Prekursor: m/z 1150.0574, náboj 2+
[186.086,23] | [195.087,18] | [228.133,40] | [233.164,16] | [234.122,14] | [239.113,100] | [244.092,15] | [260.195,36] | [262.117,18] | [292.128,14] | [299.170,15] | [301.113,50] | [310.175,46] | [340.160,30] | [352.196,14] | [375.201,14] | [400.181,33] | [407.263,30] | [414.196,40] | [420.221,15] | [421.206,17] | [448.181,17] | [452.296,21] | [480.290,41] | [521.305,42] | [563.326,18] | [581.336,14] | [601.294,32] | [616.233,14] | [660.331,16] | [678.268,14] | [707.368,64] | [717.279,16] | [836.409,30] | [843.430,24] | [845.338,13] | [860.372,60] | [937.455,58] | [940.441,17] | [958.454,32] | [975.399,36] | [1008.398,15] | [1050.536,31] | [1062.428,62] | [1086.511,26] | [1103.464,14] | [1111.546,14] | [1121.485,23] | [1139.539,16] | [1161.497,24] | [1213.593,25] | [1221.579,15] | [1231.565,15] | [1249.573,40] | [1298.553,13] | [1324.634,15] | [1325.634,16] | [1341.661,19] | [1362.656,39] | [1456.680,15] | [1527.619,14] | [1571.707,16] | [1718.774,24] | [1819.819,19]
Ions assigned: 260.195 y2 +LK, 407.263 y3 +F, 521.305 y4 +N, 707.368 y6 +GE, 836.409 y7 +E, 937.455 y8 +T, 1050.536 y9 +L, 1213.593 y10 +Y, 1341.661 y11 +Q, 1456.680 y12 +D, 1571.707 y13 +D, 1718.774 y14 +F, 1819.819 y15 +T, 480.290 b4, 581.336 b5 +T, 843.430 b7 +FD, 958.454 b8 +D, 1086.511 b9 +Q, 1249.573 b10 +Y, 1362.656 b11 +L, 1324.634 y11-NH3, 563.326 b5-H2O, 940.441 b8-H2O, 1231.565 b10-H2O, 452.296 a4, 1221.579 a10, 234.122 internal NF-CO, 239.113 internal TH, 244.092 internal DQ, 262.117 internal NF, 292.128 internal QY, 301.113 internal GEN, 340.160 internal THT, 352.196 internal ITH, 375.201 internal NFL, 448.181 internal GENF, 1325.634 y11-NH3 13C
Putative peptide: KITHTFDDQYLTEGENFLK
Certainty: 99%
Monoisotopic mass: 2298.1168 Da
Bonds covered: 13 of 18
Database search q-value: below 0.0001
Species: Flavobacterium johnsoniae
Order not fixed by the main ion series: K1-H4, G14-E15, L18-K19

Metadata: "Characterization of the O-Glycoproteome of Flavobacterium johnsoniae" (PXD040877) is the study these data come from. The sample was prepared from Flavobacterium johnsoniae UW101. Recorded for this sample: strain: UW101; material: soluble fraction; extract: SDS-PAGE gel bands, trypsin digest. Digested with trypsin. Acquisition instrument: Orbitrap Fusion Lumos.